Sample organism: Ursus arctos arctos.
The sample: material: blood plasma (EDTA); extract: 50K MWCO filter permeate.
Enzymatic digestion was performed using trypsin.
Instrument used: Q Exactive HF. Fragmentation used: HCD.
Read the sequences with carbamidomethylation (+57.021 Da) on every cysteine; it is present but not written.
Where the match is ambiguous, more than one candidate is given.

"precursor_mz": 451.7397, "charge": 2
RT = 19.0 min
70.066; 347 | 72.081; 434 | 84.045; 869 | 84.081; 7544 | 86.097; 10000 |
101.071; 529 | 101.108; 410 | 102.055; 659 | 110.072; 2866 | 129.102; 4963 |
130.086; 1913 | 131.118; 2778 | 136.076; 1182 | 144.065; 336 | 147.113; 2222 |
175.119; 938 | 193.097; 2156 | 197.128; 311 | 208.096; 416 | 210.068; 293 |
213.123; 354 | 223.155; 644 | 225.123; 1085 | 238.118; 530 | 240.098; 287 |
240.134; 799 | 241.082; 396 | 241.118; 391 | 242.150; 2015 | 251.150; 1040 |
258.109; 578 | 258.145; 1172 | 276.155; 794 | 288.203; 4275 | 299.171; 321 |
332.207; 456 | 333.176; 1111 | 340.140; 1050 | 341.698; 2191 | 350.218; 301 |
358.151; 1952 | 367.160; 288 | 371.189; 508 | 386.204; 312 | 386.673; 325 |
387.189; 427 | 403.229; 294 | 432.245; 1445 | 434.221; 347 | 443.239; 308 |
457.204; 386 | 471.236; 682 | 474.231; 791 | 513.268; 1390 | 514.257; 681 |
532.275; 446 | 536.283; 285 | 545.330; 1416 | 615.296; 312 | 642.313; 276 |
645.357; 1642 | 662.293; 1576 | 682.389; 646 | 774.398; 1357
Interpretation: GYHLVGEK, probability 99%
Mass error: -1.0 ppm
Bonds covered: 6 of 7
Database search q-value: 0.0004
Residues the ladder does not order: G1-Y2
What each peak is: y1 = 147.113, y2 = 276.155, y3 = 333.176, y4 = 432.245, y5 = 545.330, y6 = 682.389, y6++ = 341.698, b3 = 358.151, b4 = 471.236, y1-H2O = 129.102, y1-NH3 = 130.086, y2-H2O = 258.145, b3-H2O = 340.140, a2 = 193.097, a4 = 443.239, internal HL-CO = 223.155, internal HL = 251.150, internal HLV = 350.218, V immonium = 72.081, E-H2O immonium = 84.045, K-NH3 immonium = 84.081, L/I immonium = 86.097, K immonium = 101.108, E immonium = 102.055, H immonium = 110.072, Y immonium = 136.076